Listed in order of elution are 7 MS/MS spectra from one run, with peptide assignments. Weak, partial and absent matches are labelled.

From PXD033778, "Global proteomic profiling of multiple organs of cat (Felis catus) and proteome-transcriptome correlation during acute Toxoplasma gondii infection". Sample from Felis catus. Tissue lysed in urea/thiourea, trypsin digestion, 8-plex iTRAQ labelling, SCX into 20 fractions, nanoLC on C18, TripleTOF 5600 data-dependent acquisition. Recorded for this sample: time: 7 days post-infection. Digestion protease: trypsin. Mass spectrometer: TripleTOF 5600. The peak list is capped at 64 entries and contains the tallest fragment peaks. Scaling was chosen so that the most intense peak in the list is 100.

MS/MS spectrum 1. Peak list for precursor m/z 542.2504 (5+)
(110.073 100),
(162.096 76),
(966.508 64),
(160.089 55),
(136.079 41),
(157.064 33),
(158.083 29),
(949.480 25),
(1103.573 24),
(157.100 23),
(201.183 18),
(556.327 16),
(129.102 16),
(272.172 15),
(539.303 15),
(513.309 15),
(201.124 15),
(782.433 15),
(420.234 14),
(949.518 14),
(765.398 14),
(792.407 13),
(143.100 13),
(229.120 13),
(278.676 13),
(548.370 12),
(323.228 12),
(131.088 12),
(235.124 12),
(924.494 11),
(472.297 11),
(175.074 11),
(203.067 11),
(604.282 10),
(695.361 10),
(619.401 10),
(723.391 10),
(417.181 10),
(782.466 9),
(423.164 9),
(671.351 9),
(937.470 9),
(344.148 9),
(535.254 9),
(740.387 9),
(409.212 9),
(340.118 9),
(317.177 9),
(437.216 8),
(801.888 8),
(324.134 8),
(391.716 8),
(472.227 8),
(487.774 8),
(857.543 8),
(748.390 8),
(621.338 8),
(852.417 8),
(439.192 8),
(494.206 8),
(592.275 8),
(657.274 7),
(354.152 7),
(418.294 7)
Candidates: no confident match
Measured neutral mass: 2706.216 Da

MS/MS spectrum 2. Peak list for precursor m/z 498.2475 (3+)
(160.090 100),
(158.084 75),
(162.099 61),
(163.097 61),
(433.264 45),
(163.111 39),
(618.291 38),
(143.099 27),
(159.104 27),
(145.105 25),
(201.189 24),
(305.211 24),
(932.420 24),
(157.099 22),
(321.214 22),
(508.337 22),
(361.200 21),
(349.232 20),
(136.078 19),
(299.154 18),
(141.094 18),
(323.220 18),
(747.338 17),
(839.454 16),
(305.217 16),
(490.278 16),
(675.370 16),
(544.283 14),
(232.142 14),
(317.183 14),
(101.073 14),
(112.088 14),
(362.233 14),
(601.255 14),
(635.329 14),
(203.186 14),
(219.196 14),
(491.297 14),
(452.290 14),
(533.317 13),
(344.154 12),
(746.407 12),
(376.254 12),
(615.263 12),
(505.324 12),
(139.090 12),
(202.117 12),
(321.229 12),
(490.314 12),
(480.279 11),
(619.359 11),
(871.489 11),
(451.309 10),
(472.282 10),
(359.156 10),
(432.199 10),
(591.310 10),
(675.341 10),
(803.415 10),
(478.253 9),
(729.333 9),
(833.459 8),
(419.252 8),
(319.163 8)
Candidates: {"[iTRAQ8plex]-QGAGGAEGAEWR": 0.60}
Measured neutral mass: 1491.721 Da
Explained peaks:
433.264 → b1
618.291 → y5
305.211 → whole tag
932.420 → y9
361.200 → y2
747.338 → y6
675.370 → b5
112.088 → imm R-NH3
746.407 → b6
472.282 → b2-H2O
729.333 → y6-H2O

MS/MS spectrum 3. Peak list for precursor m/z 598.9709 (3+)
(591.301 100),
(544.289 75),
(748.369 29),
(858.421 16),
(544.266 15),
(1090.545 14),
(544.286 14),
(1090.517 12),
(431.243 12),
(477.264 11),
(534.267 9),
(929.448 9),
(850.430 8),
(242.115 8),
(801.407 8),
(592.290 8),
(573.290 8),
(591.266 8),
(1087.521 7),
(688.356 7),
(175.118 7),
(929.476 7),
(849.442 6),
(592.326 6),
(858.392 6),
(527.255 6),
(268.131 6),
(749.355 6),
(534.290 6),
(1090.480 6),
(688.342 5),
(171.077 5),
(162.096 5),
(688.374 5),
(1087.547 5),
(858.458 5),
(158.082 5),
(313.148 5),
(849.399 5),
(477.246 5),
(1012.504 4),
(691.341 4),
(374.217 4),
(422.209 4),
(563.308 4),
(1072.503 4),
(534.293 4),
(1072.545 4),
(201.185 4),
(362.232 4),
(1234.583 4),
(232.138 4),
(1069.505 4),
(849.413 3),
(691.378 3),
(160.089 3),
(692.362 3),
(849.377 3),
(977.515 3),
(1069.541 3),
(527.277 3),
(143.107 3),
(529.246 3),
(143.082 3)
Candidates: no confident match
Measured neutral mass: 1793.891 Da

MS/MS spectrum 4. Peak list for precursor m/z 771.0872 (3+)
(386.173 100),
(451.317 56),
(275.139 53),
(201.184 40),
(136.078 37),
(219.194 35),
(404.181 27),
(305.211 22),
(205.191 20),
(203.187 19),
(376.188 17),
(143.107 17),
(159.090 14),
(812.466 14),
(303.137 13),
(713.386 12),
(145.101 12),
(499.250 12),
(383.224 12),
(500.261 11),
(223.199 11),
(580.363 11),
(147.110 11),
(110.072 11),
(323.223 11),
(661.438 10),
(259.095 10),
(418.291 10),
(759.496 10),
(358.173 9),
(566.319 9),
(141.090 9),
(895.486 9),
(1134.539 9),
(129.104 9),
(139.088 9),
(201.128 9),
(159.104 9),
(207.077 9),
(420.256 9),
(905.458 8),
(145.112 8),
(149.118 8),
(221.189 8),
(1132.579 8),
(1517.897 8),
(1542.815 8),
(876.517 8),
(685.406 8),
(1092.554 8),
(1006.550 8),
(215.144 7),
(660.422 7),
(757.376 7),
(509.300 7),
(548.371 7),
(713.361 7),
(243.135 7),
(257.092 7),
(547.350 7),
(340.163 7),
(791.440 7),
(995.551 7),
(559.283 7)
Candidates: {"[iTRAQ8plex]-LEAEEQRRTEAQDK[iTRAQ8plex]": 0.30}
Measured neutral mass: 2310.240 Da
Explained peaks:
451.317 → y1
305.211 → whole tag
383.224 → y4²⁺
418.291 → b1
547.350 → b2
995.551 → y6

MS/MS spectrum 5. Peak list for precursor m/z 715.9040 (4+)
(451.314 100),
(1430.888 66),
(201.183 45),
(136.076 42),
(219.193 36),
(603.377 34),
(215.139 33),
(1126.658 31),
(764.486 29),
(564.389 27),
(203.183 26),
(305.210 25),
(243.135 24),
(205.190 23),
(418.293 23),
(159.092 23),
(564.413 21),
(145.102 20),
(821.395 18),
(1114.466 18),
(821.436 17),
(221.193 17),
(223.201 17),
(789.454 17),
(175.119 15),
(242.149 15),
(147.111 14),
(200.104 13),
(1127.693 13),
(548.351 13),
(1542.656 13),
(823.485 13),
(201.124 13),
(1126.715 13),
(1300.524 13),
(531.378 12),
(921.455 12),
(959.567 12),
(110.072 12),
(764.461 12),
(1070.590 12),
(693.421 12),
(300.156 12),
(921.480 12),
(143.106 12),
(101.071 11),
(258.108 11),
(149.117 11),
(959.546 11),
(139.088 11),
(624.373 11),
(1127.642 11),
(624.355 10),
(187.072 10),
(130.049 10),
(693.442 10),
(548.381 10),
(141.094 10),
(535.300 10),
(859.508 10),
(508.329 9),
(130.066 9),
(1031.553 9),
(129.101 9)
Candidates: unidentified
Measured neutral mass: 2859.587 Da

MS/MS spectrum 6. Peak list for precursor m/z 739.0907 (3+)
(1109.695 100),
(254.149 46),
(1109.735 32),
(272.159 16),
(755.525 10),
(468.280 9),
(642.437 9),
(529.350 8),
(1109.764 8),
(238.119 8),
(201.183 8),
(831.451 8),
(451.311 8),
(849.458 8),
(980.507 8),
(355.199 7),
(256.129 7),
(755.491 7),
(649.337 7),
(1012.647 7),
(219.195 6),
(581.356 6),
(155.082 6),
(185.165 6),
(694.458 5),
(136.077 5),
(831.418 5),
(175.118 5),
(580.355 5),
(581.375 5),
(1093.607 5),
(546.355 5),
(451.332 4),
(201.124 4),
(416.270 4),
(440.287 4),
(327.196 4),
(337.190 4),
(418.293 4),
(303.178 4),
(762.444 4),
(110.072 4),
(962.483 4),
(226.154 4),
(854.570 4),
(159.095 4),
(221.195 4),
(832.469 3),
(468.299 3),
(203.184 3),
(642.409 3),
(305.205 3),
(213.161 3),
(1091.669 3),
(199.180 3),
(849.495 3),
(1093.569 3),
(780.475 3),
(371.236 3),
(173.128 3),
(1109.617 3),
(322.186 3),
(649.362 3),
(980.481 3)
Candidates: none found
Measured neutral mass: 2214.250 Da

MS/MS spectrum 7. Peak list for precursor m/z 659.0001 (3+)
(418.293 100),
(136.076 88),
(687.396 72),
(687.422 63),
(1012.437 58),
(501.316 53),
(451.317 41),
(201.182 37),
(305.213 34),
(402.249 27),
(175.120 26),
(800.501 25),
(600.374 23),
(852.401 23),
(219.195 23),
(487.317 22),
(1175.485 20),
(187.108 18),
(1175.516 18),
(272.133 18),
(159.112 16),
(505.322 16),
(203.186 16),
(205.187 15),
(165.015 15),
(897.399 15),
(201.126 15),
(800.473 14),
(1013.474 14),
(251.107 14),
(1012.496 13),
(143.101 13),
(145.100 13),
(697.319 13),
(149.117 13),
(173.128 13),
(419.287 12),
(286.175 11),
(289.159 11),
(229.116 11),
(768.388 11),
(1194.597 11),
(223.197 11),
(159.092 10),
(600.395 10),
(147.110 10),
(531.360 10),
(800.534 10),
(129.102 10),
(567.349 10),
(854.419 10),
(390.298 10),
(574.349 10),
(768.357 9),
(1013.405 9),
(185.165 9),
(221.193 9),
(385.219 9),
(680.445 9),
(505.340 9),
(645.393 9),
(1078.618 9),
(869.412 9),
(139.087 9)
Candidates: unidentified
Measured neutral mass: 1973.978 Da